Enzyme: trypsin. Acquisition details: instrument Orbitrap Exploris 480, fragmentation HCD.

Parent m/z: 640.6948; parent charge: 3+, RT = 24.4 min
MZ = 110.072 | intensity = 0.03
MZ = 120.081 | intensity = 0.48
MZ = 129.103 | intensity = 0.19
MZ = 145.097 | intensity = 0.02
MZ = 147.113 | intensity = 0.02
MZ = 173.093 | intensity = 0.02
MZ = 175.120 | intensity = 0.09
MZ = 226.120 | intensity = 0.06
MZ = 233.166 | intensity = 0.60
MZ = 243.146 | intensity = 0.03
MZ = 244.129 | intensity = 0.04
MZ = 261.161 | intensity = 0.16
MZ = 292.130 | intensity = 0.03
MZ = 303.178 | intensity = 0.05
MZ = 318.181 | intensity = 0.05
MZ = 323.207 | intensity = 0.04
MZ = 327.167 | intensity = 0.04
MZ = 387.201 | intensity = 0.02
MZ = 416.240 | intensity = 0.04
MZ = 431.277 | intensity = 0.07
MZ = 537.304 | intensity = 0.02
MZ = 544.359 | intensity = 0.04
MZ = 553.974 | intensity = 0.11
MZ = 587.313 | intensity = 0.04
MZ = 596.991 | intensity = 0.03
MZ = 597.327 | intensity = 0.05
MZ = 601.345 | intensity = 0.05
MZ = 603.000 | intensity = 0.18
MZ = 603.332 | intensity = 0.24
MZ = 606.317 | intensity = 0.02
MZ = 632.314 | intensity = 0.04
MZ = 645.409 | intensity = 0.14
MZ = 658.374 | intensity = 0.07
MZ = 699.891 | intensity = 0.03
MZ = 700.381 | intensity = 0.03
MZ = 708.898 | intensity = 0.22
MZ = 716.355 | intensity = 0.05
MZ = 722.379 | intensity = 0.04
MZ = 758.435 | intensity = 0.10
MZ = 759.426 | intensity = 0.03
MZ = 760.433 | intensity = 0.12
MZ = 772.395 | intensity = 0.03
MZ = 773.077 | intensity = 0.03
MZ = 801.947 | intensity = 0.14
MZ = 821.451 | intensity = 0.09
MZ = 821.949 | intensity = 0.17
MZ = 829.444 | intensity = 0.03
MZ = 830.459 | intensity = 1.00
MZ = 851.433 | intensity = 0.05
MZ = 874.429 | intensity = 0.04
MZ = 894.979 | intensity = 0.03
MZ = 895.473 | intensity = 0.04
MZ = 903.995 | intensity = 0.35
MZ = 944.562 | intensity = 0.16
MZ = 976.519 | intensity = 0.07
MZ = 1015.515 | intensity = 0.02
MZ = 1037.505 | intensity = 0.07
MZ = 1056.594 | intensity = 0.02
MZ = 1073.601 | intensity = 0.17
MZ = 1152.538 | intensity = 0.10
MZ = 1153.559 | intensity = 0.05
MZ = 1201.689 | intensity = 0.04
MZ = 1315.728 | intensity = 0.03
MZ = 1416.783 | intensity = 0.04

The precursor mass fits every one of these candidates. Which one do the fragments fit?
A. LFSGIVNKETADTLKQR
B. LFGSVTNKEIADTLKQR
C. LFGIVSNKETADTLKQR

Option B. Matched b and y ions: 12 for A, 24 for B and 13 for C.

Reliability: 0.99
Peak identities: imm. F = 120.081, y1+ = 175.120, internal-GSV-H2O = 226.120, a2+ = 233.166, b2-H2O+ = 243.146, internal-GSV = 244.129, b2+ = 261.161, internal-FGS = 292.130, y2+ = 303.178, b3+ = 318.181, y5++ = 323.207, b4-H2O+ = 387.201, y7++ = 416.240, y3+ = 431.277, y9++ = 537.304, y4+ = 544.359, y15+++ = 553.974, y10++ = 601.345, y16+++ = 603.000, y16+++ iso1 = 603.332, y5+ = 645.409, y11++ = 658.374, y12-H2O++ = 699.891, y12-NH3++ = 700.381, y12++ = 708.898, y13++ = 758.435, y6+ = 760.433, y14++ = 801.947, y15-H2O++ = 821.451, y15-NH3++ = 821.949, y15++ = 830.459, y16-H2O++ = 894.979, y16-NH3++ = 895.473, y16++ = 903.995, y8+ = 944.562, b9+ = 976.519, y9+ = 1073.601, y10+ = 1201.689, y11+ = 1315.728, y12+ = 1416.783